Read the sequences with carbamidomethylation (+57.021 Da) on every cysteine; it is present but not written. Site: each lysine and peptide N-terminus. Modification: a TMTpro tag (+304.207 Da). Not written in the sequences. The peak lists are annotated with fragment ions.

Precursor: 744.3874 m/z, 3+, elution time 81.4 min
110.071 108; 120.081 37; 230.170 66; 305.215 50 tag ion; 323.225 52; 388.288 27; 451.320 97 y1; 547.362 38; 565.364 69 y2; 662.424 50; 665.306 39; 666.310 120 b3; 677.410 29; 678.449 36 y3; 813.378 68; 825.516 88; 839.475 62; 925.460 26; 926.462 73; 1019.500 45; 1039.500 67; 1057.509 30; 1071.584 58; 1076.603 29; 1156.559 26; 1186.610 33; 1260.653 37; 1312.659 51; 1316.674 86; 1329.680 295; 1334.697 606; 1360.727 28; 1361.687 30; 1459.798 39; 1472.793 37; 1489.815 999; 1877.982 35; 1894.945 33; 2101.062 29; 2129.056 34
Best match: DMDVSISEDEQLNK
How sure: 50%
Close rivals: IMLPNAMHTEAEDVSLR (prob. 10%)
More than one peptide fits the precursor and some of the fragments.

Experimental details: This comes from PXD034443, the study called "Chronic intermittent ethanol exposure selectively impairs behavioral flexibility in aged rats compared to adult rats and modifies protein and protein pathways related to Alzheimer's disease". Source species: Rattus norvegicus. The sample: material: hippocampus; time: young adult (8 weeks old at start); tmt mix: ethanol gavage and water gavage rats; fraction: 4. enzyme=trypsin. Run on Q Exactive HF.